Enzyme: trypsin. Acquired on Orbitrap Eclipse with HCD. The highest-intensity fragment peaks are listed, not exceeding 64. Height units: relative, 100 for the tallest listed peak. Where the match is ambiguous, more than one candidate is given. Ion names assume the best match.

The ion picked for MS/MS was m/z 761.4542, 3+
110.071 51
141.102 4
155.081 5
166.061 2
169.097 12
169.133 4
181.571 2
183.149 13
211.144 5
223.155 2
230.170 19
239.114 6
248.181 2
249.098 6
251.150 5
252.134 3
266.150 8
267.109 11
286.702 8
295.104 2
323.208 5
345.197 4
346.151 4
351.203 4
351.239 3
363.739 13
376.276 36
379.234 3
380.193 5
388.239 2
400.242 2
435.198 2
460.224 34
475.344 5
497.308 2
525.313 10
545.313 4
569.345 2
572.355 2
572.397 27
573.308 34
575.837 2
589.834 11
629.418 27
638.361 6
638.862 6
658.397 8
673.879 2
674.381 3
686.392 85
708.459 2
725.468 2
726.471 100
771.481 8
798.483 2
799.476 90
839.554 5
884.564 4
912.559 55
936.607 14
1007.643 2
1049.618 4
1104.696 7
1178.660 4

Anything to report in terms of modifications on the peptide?
Yes, the following: a TMT 6/10/11-plex tag on the N-terminus and a TMT 6/10/11-plex tag on K17.

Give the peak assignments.
  376.276 y1
  475.344 y2
  572.397 y3
  286.702 y3^2+
  629.418 y4
  726.471 y5
  363.739 y5^2+
  839.554 y6
  936.607 y7
  1007.643 y8
  1104.696 y9
  345.197 b1
  460.224 b2
  573.308 b3
  686.392 b4
  799.476 b5
  912.559 b6
  1049.618 b7
  525.313 b7^2+
  1178.660 b8
  589.834 b8^2+
  638.361 b9^2+
  673.879 b10^2+
  545.313 a3
  658.397 a4
  771.481 a5
  884.564 a6
  141.102 int(PA-CO)
  155.081 int(PG)
  169.097 int(PA)
  183.149 int(PL-CO)
  211.144 int(PL)
  223.155 int(IH-CO)
  239.114 int(HE-CO)
  249.098 int(HE-H2O)
  251.150 int(IH)
  252.134 int(PGP)
  266.150 int(PAP)
  267.109 int(HE)
  351.203 int(PGPV)
  379.234 int(PAPL)
  380.193 int(IHE)
  435.198 int(HEPA)
  110.071 immonium H
  230.170 cleaved tag
  638.862 b9^2+ M+1
  674.381 b10^2+ M+1

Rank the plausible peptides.
1) (tmt)-DDILIIHEPAPLPGPVK(tmt) - 99%